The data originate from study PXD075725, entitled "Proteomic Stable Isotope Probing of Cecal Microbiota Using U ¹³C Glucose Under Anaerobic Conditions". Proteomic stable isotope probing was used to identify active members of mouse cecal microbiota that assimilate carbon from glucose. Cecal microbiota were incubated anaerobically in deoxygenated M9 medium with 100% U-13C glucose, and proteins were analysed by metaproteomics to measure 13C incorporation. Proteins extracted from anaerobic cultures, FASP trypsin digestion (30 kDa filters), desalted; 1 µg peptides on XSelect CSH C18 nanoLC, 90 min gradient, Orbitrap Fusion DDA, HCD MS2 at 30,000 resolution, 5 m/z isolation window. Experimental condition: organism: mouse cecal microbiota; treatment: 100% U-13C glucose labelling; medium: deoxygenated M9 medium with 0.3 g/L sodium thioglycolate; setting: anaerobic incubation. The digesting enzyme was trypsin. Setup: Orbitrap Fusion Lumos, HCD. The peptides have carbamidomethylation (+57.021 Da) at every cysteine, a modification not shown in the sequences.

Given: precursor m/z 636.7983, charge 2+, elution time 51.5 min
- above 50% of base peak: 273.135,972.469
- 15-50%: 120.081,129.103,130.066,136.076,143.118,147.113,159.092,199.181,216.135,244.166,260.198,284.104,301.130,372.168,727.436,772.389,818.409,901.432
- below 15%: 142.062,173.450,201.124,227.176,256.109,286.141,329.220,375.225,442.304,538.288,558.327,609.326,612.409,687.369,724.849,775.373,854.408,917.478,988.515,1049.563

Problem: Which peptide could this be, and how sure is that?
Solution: NWAEYAYDLK
Chance of being right: 99%
Lower-ranked matches: none found

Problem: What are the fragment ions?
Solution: 129.10 y(1)-H2O, 136.08 Y immonium, 147.11 y(1), 159.09 W immonium, 260.20 y(2), 273.14 a(2), 284.10 b(2)-NH3, 301.13 b(2), 372.17 b(3), 375.23 y(3), 538.29 y(4), 609.33 y(5), 772.39 y(6), 901.43 y(7), 972.47 y(8)
Probable co-eluting peptide: SKIIGIDLGTTNSCVAVMEGKEPK, 4+, precursor 637.58. Ions: 216.14 b(2), 244.17 y(2), 329.22 b(3), 442.30 b(4), 558.33 y(5), 612.41 b(6), 687.37 y(6), 727.44 b(7), 818.41 y(7), 917.48 y(8), 988.52 y(9)